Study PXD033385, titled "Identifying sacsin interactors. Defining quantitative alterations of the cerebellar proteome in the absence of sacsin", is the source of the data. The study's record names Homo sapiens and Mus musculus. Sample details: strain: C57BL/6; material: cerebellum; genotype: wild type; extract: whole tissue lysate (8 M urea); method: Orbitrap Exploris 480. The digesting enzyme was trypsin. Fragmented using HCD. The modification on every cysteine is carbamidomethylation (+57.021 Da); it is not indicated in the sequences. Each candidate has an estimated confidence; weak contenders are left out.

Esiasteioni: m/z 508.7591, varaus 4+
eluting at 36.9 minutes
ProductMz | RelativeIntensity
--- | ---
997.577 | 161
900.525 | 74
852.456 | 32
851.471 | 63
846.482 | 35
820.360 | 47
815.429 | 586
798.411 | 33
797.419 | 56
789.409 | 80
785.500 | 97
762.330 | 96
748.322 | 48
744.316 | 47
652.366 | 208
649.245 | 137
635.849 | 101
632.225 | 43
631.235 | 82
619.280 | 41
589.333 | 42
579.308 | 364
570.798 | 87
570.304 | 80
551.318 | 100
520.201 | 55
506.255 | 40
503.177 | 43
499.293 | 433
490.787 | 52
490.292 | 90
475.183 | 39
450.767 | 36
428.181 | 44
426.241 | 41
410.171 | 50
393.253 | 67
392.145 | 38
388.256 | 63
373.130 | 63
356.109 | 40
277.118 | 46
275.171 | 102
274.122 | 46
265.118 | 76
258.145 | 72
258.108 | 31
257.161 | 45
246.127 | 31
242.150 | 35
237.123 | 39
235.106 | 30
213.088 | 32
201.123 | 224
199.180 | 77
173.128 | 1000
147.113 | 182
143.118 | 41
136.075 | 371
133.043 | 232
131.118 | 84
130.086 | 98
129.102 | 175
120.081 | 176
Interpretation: QEDFELLCPDGTRKPVK
Confidence: firm
Modifications: only the fixed ones; Share of listed intensity explained: 43%; Cleavages seen: 9 of 16; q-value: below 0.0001
Labelled peaks:
499.29,y9^2
579.31,y10^2
133.04,imm. C(cam)
147.11,y1
120.08,imm. F
129.10,y1-H2O
997.58,y9
649.25,b5
635.85,y11^2
130.09,y1-NH3
785.50,y7
762.33,b6
490.29,y9-H2O^2
570.80,y10-NH3^2
631.24,b5-H2O
570.30,y10-H2O^2
900.53,y8
393.25,y7^2
520.20,b4
744.32,b6-H2O
632.23,b5-NH3
503.18,b4-NH3
356.11,b3-NH3
392.15,EDF internal
450.77,y8^2
258.11,b2